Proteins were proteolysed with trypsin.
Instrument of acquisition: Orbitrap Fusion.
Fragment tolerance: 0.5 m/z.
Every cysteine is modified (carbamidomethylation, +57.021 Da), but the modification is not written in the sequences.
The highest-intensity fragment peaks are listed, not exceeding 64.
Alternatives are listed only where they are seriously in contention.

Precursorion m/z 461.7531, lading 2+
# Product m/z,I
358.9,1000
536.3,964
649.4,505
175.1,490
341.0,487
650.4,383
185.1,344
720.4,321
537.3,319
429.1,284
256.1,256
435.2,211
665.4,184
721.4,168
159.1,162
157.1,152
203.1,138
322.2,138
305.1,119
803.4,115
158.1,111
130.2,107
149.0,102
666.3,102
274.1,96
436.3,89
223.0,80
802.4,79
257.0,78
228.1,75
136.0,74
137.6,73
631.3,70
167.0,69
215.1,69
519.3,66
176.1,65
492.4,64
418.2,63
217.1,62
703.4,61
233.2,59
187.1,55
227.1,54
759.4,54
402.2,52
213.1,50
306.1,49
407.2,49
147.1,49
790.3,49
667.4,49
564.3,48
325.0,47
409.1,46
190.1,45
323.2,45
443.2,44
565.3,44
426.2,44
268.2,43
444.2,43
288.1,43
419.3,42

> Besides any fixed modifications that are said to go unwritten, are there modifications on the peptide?
No.

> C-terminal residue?
It is arginine (R).

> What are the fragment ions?
y(1)-H2O 157.1, y(1) or a(2) 175.1, b(2)-H2O 185.1, b(2) 203.1, b(3)-H2O 256.1, b(3) 274.1, y(2)-NH3 305.1, y(2) 322.2, y(3)-NH3 418.2, y(3) 435.2, y(4)-NH3 519.3, y(4) 536.3, y(4) M+1 537.3, y(5)-H2O 631.3, y(5) 649.4, y(6)-NH3 703.4, y(6) 720.4, y(6) M+1 721.4

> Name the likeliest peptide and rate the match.
DSALTLFR, probability 99%